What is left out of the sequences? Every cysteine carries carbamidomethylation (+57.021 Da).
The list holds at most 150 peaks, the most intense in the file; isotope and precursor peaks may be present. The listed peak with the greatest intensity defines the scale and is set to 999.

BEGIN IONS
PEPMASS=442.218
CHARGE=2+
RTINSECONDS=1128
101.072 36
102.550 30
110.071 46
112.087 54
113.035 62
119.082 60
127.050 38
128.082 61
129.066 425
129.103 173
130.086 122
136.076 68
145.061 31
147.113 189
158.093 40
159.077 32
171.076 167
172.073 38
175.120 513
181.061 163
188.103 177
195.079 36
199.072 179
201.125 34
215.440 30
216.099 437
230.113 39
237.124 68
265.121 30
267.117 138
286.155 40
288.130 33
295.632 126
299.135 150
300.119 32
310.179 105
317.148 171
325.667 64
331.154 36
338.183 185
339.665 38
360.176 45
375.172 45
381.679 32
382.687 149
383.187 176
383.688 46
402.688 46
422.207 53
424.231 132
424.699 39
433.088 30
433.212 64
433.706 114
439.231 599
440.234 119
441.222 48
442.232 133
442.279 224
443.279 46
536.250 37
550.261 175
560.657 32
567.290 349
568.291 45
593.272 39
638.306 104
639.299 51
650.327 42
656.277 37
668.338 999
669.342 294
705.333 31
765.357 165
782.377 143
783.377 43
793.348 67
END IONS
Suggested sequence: TNTQTYR
ID confidence: very high, 99%
Modifications: none; Chemical formula: C36H58N12O14; Calculated monoisotopic mass: 882.4195 Da; Bonds covered: 6 of 6; Order not shown by the fragments: none
Fragment matches: imm Q at 101.072, imm R-NH3 at 112.087, imm Y at 136.076, y1-NH3 at 158.093, y1 at 175.120, a2 at 188.103, b2-NH3 at 199.072, b2 at 216.099, internal TQ at 230.113, internal TY-CO at 237.124, internal TY at 265.121, b3-H2O at 299.135, b3-NH3 at 300.119, b3 at 317.148, y5-H2O²⁺ at 325.667, y2 at 338.183, y6-H2O²⁺ at 382.687, y3-NH3 at 422.207, precursor-H2O²⁺ at 433.212, precursor-NH3²⁺ at 433.706, y3 at 439.231, y3 13C at 440.234, y4-NH3 at 550.261, y4 at 567.290, y4 13C at 568.291, y5-H2O at 650.327, y5 at 668.338, y5 13C at 669.342, y6-NH3 at 765.357, y6 at 782.377, y6 13C at 783.377

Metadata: Taxon: Homo sapiens. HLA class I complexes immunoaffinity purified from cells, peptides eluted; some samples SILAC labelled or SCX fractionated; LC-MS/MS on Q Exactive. Sample details: material: cells; extract: HLA class I bound peptides (immunoprecipitation); fraction: SCX fraction 1. Peptide fragmentation: HCD.